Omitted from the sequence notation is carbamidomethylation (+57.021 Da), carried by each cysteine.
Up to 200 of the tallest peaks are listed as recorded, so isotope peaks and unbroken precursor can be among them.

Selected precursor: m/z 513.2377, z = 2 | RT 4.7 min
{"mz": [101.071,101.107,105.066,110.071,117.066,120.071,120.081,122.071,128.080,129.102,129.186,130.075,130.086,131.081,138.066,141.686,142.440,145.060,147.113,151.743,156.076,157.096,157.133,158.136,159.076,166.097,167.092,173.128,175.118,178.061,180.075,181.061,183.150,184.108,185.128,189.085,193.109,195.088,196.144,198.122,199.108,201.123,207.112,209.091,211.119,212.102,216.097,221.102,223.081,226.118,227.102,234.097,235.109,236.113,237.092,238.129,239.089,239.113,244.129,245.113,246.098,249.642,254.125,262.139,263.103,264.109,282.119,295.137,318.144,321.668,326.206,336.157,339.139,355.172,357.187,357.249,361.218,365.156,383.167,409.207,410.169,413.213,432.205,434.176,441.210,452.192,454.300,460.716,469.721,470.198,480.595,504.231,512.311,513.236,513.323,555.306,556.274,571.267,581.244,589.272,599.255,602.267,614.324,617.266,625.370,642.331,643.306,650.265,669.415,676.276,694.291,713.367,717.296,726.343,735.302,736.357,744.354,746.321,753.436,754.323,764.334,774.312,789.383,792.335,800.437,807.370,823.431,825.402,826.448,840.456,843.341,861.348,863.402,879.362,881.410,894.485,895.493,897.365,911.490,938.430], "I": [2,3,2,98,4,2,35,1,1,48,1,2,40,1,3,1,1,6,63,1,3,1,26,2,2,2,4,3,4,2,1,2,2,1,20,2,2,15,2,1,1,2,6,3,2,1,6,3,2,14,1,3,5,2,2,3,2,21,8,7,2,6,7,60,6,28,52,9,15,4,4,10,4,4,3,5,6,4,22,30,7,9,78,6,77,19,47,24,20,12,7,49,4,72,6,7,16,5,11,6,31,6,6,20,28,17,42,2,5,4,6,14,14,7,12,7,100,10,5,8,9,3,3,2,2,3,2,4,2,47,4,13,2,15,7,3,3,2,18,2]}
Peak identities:
147.113 y1
262.139 y2
409.207 y3
556.274 y4
643.306 y5
744.354 y6
881.410 y7
441.210 y7^2
938.430 y8
469.721 y8^2
145.060 b2
282.119 b3
383.167 b4
470.198 b5
617.266 b6
764.334 b7
879.362 b8
129.102 y1-H2O
130.086 y1-NH3
244.129 y2-H2O
245.113 y2-NH3
726.343 y6-H2O
863.402 y7-H2O
432.205 y7-H2O^2
460.716 y8-H2O^2
264.109 b3-H2O
365.156 b4-H2O
452.192 b5-H2O
599.255 b6-H2O
746.321 b7-H2O
861.348 b8-H2O
117.066 a2
254.125 a3
355.172 a4
589.272 a6
504.231 prec-H2O^2
513.236 prec^2
167.092 internal GH-CO
189.085 internal TS
195.088 internal GH
207.112 internal SF-CO
211.119 internal HT-CO
221.102 internal HT-H2O
235.109 internal SF
239.113 internal HT
263.103 internal FD
318.144 internal TSF-H2O
336.157 internal TSF
410.169 internal FFD
101.107 K immonium
110.071 H immonium
120.081 F immonium
Proposed peptide: SGHTSFFDK, 99%
PTMs: none | Monoisotopic mass: 1024.4614 Da | Explained intensity: 71% | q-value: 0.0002 | Neutral mass: 1024.461 Da | Stretches of unproven order: none

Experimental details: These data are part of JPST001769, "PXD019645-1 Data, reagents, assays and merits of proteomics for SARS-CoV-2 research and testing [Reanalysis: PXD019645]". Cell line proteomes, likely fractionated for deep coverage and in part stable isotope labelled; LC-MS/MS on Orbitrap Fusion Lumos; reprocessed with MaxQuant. Protein digestion was performed with trypsin. Acquired on Orbitrap Fusion Lumos.